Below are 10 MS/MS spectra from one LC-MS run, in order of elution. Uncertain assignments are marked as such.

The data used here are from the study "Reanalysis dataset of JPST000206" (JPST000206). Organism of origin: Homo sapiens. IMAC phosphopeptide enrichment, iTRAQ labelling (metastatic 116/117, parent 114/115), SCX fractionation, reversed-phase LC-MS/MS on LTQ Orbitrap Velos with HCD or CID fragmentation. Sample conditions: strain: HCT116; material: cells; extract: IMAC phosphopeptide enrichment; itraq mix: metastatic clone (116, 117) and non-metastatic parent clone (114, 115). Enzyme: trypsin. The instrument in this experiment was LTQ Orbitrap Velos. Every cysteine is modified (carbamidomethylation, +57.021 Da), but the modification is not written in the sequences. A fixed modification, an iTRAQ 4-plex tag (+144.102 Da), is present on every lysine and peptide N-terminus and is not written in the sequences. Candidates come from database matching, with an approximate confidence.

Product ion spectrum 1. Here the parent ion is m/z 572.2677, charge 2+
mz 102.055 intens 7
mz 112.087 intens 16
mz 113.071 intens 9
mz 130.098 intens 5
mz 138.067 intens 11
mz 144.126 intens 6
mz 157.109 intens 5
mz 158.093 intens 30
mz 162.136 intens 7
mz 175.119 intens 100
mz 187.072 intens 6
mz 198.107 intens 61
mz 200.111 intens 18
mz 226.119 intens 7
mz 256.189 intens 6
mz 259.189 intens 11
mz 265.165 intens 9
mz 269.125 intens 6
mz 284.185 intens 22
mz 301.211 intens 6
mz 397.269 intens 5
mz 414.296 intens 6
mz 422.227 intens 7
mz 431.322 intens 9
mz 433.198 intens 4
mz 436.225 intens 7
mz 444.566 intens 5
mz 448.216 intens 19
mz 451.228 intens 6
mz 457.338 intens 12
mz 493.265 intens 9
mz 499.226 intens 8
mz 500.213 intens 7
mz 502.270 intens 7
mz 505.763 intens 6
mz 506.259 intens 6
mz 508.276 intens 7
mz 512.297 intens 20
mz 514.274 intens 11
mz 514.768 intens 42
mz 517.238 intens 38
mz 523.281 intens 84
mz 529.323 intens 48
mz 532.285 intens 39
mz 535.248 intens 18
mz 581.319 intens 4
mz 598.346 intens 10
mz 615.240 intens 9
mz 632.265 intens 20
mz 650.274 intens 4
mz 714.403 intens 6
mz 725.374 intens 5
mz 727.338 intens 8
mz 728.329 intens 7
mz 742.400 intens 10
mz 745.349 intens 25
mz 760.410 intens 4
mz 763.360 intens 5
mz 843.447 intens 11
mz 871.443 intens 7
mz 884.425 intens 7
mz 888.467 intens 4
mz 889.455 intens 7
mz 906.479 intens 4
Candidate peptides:
  RLDS(+79.97)SGER - probable
Mass error: +0.5 ppm; Source protein: E3 ubiquitin-protein ligase HECTD1 (HECTD1, Q9ULT8); Taxon: Homo sapiens
Annotated peaks: y1 175.119, y4 448.216, b1 301.211, b2 414.296, b3 529.323, y1-18 157.109, y1-17 158.093, y5-98 517.238, y6-98 632.265, y7-98 745.349, b2-17 397.269, b3-17 512.297, b4-98 598.346, b6-98 742.400, b7-98 871.443, b7-98^2 436.225, precursor-98^2 523.281, internal GE 187.072, E immonium 102.055, R-17 immonium 112.087

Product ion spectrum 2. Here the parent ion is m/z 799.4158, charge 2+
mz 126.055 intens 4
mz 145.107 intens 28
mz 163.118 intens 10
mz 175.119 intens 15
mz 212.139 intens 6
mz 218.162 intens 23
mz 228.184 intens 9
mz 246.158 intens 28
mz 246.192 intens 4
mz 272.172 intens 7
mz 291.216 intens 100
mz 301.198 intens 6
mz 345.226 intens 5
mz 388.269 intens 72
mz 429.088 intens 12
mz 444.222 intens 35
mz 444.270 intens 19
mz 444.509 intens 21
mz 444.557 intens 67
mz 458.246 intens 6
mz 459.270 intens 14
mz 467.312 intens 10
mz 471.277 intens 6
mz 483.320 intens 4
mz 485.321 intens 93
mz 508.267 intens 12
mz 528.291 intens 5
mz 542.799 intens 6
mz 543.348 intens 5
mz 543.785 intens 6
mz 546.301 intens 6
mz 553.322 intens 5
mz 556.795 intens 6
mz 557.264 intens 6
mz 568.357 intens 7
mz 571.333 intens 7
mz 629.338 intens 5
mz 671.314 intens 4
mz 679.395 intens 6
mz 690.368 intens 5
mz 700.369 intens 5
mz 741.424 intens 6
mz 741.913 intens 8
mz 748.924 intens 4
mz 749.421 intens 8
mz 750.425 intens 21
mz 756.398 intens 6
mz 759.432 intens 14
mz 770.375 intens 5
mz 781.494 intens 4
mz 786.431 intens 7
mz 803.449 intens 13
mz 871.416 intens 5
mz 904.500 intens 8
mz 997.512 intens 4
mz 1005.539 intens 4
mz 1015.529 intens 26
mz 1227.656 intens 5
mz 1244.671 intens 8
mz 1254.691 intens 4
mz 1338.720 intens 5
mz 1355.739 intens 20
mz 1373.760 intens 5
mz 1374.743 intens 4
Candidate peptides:
  TVNSTRET(+79.97)PPK - secure
Mass error: +3.4 ppm; Source protein: Heterochromatin protein 1-binding protein 3 (HP1BP3, Q5SSJ5); Taxon: Homo sapiens
Annotated peaks: y1 291.216, y2 388.269, y3 485.321, b1 246.158, b2 345.226, b3 459.270, b4 546.301, b6 803.449, y3-18 467.312, y4-98 568.357, y10-98 1254.691, b4-18 528.291, b5-18 629.338, b6-17 786.431, b8-98 1015.529, b8-98^2 508.267, b9-98^2 556.795, a1 218.162, precursor-98^2 750.425, cleaved tag 145.107

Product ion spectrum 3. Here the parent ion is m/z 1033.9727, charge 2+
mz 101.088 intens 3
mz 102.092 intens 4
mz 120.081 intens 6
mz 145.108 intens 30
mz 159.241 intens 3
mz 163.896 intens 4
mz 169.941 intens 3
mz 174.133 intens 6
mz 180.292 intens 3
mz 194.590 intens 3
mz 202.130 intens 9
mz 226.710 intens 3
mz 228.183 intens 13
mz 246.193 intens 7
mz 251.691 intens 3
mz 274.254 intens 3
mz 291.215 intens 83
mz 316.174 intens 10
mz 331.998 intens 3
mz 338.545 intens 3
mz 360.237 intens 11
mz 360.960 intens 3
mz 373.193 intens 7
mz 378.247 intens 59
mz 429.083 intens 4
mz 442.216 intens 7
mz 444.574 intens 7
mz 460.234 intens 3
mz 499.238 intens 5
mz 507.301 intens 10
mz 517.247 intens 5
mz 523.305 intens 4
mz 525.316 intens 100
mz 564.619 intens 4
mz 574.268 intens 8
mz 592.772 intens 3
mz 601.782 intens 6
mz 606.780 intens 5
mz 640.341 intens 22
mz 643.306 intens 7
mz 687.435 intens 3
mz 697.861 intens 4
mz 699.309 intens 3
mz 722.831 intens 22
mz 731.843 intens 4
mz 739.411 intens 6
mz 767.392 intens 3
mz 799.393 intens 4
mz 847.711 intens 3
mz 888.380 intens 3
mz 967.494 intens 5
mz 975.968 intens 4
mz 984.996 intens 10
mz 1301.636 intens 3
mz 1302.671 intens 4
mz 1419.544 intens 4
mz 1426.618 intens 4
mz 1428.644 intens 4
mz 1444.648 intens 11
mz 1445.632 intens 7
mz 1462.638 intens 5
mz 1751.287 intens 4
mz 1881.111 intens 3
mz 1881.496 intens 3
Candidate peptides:
  GNGSGGS(+79.97)RENSTVDFSK - favoured
  GNGSGGSRENS(+79.97)TVDFSK - outside chance
  GNGSGGSRENST(+79.97)VDFSK - outside chance
Source protein: Sodium bicarbonate cotransporter 3 (SLC4A7, Q9Y6M7); Taxon: Homo sapiens
Annotated peaks under the best match: y1 291.215, y2 378.247, y3 525.316, y4 640.341, y5 739.411, b1 202.130, b2 316.174, b3 373.193, b5 517.247, b6 574.268, y2-18 360.237, y3-18 507.301, b4-18 442.216, b5-18 499.238, b8-98 799.393, b14-98 1444.648, b14-98^2 722.831, a1 174.133, F immonium 120.081, cleaved tag 145.108, b14-98 13C 1445.632

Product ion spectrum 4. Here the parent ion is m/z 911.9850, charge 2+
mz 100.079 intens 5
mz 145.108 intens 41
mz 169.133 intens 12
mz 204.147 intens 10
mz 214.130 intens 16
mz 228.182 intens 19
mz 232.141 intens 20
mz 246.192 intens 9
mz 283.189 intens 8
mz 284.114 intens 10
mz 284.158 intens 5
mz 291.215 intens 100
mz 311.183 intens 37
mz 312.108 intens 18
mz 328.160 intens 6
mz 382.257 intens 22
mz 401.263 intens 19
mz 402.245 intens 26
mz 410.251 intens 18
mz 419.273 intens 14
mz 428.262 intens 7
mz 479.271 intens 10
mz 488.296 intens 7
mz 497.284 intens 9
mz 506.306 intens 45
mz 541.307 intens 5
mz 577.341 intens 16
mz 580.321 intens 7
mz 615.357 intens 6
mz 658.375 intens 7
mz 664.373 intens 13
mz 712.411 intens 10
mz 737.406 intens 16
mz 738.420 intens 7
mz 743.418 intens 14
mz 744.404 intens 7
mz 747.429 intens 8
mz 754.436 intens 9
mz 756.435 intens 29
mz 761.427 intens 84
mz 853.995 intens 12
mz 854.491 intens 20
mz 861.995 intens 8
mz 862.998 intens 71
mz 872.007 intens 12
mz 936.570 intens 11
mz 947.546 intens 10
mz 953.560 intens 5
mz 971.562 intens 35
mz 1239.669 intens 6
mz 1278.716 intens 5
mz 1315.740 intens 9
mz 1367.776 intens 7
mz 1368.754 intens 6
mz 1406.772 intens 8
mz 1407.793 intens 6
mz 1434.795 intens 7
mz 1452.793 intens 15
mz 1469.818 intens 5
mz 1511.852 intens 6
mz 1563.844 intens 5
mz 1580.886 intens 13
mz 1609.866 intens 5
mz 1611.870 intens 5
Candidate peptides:
  S(+79.97)PVSTRPLPSASQK - secure
Mass error: -2.1 ppm; Source protein: Protein LSM14 homolog A (LSM14A, Q8ND56); Taxon: Homo sapiens
Annotated peaks: y1 291.215, y2 419.273, y3 506.306, y4 577.341, y5 664.373, y6 761.427, y8 971.562, y11 1315.740, y11^2 658.375, y13 1511.852, y13^2 756.435, b1 312.108, y2-18 401.263, y2-17 402.245, y3-18 488.296, y6-18 743.418, y6-17 744.404, y8-18 953.560, y13-18^2 747.429, b2-98 311.183, b3-98 410.251, b4-98 497.284, b6-98 754.436, a1 284.114, precursor-98^2 862.998, internal PVS 284.158, internal PVSTR 541.307, cleaved tag 145.108

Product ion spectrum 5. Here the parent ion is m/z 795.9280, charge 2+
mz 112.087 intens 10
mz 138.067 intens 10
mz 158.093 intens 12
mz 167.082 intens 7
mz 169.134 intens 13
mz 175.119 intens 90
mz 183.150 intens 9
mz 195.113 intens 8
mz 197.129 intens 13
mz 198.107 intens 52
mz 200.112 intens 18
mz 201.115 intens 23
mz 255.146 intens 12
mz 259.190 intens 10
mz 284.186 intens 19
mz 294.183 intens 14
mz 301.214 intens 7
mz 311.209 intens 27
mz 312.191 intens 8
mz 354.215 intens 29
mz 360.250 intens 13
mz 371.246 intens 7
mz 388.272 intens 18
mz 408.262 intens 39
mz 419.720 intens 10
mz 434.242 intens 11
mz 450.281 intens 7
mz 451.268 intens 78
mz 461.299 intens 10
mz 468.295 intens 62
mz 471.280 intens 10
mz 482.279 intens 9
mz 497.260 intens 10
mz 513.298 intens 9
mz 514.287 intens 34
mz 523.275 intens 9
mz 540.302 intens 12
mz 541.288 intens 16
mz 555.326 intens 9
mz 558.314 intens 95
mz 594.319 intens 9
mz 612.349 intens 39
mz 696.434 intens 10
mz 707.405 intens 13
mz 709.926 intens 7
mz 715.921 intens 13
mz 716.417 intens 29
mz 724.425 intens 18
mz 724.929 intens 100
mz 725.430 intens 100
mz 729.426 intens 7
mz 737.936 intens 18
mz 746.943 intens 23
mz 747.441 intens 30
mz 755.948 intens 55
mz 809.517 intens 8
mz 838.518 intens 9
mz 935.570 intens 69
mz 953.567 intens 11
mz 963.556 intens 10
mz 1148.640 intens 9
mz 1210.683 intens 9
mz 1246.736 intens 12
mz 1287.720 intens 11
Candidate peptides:
  RSTS(+79.97)PIIGSPPVR - favoured
  RS(+79.97)TSPIIGSPPVR - outside chance
  RST(+79.97)SPIIGSPPVR - outside chance
Source protein: Protein PAT1 homolog 1 (PATL1, Q86TB9); Taxon: Homo sapiens
Annotated peaks under the best match: y1 175.119, y4 468.295, y5 555.326, y6 612.349, y7 725.430, y8 838.518, y9 935.570, b1 301.214, y1-17 158.093, y3-17 354.215, y4-18 450.281, y4-17 451.268, b3-18 471.280, b4-98 558.314, b9-98^2 513.298, a2 360.250, a3 461.299, precursor-98^2 746.943, internal PV-28 169.134, internal PP 195.113, internal PV 197.129, internal PPV 294.183, R-17 immonium 112.087, precursor-98^2 13C 747.441

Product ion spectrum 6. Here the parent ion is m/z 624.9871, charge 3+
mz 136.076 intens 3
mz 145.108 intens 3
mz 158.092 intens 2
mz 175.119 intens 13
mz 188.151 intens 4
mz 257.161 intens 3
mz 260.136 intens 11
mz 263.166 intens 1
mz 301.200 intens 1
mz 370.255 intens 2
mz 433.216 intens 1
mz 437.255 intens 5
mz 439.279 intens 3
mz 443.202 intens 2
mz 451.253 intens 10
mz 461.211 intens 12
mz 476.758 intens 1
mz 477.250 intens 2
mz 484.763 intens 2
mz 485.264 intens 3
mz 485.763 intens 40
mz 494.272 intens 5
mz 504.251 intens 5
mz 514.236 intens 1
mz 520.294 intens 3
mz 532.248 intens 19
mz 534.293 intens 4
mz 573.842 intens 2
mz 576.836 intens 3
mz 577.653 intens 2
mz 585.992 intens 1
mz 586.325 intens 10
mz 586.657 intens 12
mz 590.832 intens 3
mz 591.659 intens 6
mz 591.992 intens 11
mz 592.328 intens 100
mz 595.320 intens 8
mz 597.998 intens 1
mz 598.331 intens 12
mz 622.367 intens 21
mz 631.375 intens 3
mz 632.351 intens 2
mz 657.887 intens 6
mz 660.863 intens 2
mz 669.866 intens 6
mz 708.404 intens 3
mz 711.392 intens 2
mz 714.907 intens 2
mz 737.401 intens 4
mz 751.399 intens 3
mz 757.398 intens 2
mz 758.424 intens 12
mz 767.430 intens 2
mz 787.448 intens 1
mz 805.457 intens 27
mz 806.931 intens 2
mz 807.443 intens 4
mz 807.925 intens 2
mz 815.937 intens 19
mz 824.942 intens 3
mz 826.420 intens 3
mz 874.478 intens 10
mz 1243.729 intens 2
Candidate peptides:
  DSNAPKS(+79.97)PLTGYVR - secure
Mass error: +0.5 ppm; Source protein: High mobility group protein 20A (HMG20A, Q9NP66); Taxon: Homo sapiens
Annotated peaks: y1 175.119, y3 437.255, y4 494.272, y5 595.320, y6 708.404, y7 805.457, b1 260.136, b3 461.211, b4 532.248, b6^2 451.253, y1-17 158.092, y2-17 257.161, y4-17 477.250, y7-18 787.448, y8-98 874.478, y9-98^2 573.842, y10-98 1243.729, y10-98^2 622.367, y11-98^2 657.887, y12-98^2 714.907, y13-98^2 758.424, b3-18 443.202, b4-18 514.236, b7-98^2 485.763, b8-98^2 534.293, b9-98^2 590.832, b11-98^2 669.866, b12-98^2 751.399, a3 433.216, a4 504.251, precursor-98^3 592.328, internal PK 370.255, Y immonium 136.076, cleaved tag 145.108

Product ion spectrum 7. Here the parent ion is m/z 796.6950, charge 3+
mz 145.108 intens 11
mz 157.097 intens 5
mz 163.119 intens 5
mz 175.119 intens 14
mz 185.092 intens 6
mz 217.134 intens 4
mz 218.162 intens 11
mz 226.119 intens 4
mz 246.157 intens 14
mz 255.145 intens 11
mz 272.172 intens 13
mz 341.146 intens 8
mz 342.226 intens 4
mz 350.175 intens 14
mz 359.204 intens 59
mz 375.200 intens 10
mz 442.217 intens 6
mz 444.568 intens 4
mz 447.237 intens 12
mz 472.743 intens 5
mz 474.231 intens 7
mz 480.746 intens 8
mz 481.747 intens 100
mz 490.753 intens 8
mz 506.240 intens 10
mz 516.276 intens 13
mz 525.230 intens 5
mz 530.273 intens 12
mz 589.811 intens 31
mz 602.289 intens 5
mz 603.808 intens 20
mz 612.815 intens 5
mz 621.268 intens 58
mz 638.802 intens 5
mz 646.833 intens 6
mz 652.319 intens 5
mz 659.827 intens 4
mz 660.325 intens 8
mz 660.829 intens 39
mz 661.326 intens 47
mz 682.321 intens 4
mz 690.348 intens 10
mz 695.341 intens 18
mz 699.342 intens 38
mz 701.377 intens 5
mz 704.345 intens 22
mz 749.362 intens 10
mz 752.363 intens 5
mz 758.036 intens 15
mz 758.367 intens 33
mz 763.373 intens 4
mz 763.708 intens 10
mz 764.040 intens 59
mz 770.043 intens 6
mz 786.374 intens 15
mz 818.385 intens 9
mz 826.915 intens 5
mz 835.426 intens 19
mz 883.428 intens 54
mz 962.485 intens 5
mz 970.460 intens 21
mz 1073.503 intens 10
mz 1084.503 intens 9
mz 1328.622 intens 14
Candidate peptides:
  TEMDKS(+79.97)PFNSPSPQDSPR - secure
Mass error: -3.2 ppm; Source protein: Nuclear factor 1 C-type (NFIC, P08651); Taxon: Homo sapiens
Annotated peaks: y1 175.119, y2 272.172, y3 359.204, y4 474.231, y5 602.289, y6 699.342, y6^2 350.175, y7 786.374, y8 883.428, y8^2 442.217, y9 970.460, y10 1084.503, y12 1328.622, b1 246.157, b2 375.200, b3 506.240, b4 621.268, b5^2 447.237, y2-17 255.145, y6-17 682.321, y14-98^2 835.426, b6-98 962.485, b6-98^2 481.747, b7-98^2 530.273, b8-98^2 603.808, b9-98^2 660.829, b10-98^2 704.345, a1 218.162, precursor-98^3 764.040, internal SP-28 157.097, internal SP 185.092, internal PQ 226.119, internal PQD 341.146, internal PSPQD 525.230, cleaved tag 145.108, b9-98^2 13C 661.326

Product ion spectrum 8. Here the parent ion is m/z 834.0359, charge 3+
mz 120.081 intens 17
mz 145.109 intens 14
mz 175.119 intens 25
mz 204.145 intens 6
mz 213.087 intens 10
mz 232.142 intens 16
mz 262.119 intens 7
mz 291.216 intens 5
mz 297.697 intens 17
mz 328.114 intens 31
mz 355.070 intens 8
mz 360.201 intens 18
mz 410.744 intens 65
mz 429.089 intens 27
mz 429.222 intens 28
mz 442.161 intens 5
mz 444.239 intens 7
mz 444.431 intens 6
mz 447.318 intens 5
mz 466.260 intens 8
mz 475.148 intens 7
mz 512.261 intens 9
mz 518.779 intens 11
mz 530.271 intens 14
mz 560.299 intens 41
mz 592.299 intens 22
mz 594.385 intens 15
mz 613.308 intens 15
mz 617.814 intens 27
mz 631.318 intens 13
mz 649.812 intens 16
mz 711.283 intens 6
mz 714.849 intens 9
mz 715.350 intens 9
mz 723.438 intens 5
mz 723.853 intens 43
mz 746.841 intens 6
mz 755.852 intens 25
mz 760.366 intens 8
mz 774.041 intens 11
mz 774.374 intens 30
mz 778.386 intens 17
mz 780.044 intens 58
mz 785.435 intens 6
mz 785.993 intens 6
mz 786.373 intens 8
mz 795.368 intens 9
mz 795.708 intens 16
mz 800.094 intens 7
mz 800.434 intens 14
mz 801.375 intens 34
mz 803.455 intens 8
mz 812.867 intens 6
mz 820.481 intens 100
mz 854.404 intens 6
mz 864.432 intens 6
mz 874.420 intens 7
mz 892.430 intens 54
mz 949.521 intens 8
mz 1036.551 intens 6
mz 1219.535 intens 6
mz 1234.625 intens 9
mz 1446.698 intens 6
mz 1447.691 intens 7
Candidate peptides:
  SQS(+79.97)TTFNPDDM(+15.99)SEPEFKR - favoured
  SQST(+79.97)TFNPDDM(+15.99)SEPEFKR - outside chance
  SQSTT(+79.97)FNPDDM(+15.99)SEPEFKR - outside chance
Source protein: Liprin-beta-1 (PPFIBP1, Q86W92); Taxon: Homo sapiens
Annotated peaks under the best match: y1 175.119, y2 447.318, y3 594.385, y3^2 297.697, y5 820.481, y5^2 410.744, y6 949.521, y7 1036.551, y7^2 518.779, y8^2 592.299, y9^2 649.812, y11^2 755.852, y12^2 812.867, b1 232.142, b2 360.201, y5-17 803.455, y6-18^2 466.260, y8-64^2 560.299, y9-64 1234.625, y9-64^2 617.814, y11-64 1446.698, y11-64^2 723.853, y11-18^2 746.841, b3-98 429.222, b4-98 530.271, b5-98 631.318, b5-18 711.283, b6-98 778.386, b7-98 892.430, b10-98 1219.535, a1 204.145, precursor-98^3 801.375, internal PD 213.087, internal FN 262.119, internal PDD 328.114, internal NPDD 442.161, internal PDDM(+15.99) 475.148, F immonium 120.081, cleaved tag 145.109, y11-64 13C 1447.691

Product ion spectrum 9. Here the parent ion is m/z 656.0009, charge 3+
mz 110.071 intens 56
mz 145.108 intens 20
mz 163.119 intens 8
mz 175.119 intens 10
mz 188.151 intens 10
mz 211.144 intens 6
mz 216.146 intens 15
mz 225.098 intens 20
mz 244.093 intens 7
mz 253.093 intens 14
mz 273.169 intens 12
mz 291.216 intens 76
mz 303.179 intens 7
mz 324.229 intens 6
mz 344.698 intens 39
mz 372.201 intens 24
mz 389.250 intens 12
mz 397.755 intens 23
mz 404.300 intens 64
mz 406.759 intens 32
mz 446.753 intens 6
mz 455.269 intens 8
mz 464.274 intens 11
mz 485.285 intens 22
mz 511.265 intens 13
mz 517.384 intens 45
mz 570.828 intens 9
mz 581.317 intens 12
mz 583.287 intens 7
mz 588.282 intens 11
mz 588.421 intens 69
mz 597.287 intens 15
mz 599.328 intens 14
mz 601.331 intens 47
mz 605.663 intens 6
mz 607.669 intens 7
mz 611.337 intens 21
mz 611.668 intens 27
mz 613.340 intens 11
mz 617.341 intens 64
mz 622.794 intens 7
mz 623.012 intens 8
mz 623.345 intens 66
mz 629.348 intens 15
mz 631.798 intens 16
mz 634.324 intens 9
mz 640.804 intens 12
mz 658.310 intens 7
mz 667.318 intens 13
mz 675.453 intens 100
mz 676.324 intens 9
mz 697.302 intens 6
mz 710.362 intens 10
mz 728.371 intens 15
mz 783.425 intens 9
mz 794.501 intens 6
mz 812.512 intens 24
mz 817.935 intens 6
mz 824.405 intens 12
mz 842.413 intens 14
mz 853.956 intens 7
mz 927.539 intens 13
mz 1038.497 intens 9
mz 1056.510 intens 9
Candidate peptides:
  ASS(+79.97)LNENVDHSALLK - probable
Mass error: -0.2 ppm; Source protein: Neurabin-2 (PPP1R9B, Q96SB3); Taxon: Homo sapiens
Annotated peaks: y1 291.216, y2 404.300, y3 517.384, y4 588.421, y5 675.453, y6 812.512, y6^2 406.759, y7 927.539, y7^2 464.274, y9^2 570.828, b1 216.146, b2 303.179, b5 697.302, y6-18 794.501, y6-18^2 397.755, y7-18^2 455.269, y13-98^2 783.425, b3-98 372.201, b4-98 485.285, b5-98 599.328, b6-98 728.371, b7-98 842.413, b9-98 1056.510, b10-98^2 597.287, b11-98^2 640.804, b12-98^2 676.324, a1 188.151, precursor-98^3 623.345, internal HS 225.098, internal NE 244.093, internal DH 253.093, H immonium 110.071, cleaved tag 145.108

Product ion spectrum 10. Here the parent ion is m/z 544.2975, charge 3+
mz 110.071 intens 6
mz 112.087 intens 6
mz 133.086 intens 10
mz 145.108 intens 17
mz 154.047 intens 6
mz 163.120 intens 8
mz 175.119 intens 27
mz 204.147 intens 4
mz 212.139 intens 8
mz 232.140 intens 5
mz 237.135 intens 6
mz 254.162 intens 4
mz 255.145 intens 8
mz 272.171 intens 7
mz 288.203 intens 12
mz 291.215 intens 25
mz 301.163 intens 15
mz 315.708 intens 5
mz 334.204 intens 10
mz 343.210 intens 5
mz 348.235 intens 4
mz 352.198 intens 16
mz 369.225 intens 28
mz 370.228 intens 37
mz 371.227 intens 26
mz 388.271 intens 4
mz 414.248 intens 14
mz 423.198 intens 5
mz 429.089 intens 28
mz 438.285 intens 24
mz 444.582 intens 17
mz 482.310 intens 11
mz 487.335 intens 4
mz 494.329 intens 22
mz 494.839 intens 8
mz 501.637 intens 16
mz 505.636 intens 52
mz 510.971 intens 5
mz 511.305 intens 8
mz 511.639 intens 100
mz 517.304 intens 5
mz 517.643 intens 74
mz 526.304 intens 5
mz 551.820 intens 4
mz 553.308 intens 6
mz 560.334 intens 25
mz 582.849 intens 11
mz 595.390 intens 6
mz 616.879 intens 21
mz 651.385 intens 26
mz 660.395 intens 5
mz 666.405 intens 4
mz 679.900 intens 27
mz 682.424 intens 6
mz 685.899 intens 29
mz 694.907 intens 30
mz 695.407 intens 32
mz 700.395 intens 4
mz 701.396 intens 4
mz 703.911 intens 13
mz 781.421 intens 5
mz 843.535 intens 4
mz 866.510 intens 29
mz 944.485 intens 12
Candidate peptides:
  SS(+79.97)LPRPSSILPPR - probable
  S(+79.97)SLPRPSSILPPR - outside chance
Mass error: -1.1 ppm; Source protein: Microtubule-associated protein 2 (MAP2, P11137); Taxon: Homo sapiens
Annotated peaks under the best match: y1 175.119, y2 272.171, y3 369.225, y4 482.310, y5 595.390, y6 682.424, y8 866.510, y10^2 560.334, y11^2 616.879, b1 232.140, y2-18 254.162, y2-17 255.145, y3-17 352.198, y10-17^2 551.820, y12-98^2 651.385, b2-98 301.163, b3-98 414.248, b4-98 511.305, b5-98^2 334.204, b9-98^2 526.304, b10-98^2 582.849, b12-98^2 679.900, a1 204.147, precursor-98^3 511.639, R-17 immonium 112.087, cleaved tag 145.108